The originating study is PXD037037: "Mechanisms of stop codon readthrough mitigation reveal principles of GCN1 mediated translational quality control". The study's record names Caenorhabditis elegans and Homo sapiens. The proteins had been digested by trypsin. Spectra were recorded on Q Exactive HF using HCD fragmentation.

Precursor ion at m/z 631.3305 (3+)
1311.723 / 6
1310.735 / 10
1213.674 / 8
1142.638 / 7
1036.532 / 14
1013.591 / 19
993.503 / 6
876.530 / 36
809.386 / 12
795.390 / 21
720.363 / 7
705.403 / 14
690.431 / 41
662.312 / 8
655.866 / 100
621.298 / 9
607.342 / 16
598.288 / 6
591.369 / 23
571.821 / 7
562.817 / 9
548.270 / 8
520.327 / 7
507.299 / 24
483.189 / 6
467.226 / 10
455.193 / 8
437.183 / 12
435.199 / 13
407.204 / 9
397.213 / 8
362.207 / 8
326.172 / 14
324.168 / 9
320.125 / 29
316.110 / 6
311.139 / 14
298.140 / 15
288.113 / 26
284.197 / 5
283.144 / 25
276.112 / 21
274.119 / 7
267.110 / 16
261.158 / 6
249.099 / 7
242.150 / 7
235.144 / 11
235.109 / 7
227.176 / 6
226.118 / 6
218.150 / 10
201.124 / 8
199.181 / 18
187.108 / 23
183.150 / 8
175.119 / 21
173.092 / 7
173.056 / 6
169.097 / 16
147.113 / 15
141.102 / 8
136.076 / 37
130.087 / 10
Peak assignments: 175.119 (y1 +R); 520.327 (y4 +FVV); 591.369 (y5 +A); 690.431 (y6 +V); 876.530 (y7 +K(cm)); 1013.591 (y8 +H); 507.299 (y8²⁺); 1142.638 (y9 +E); 571.821 (y9²⁺); 1213.674 (y10 +A); 607.342 (y10²⁺); 1310.735 (y11 +P); 655.866 (y11²⁺); 705.403 (y12²⁺ +V); 173.056 (b2 +GD); 320.125 (b3 +F); 483.189 (b4 +Y); 562.817 (y9-H2O²⁺); 455.193 (a4); 141.102 (int. PA-CO); 169.097 (int. PA); 249.099 (int. EH-H2O); 267.110 (int. EH); 283.144 (int. FY-CO); 298.140 (int. PAE); 311.139 (int. FY); 324.168 (int. HK(cm)); 435.199 (int. PAEH); 621.298 (int. PAEHK(cm)); 136.076 (immonium Y)
Interpretation: GDFYVPAEHK(cm)VAFVVR
Estimated probability: 0.75
Alternative assignments: n/a
Neutral mass: 1890.970 Da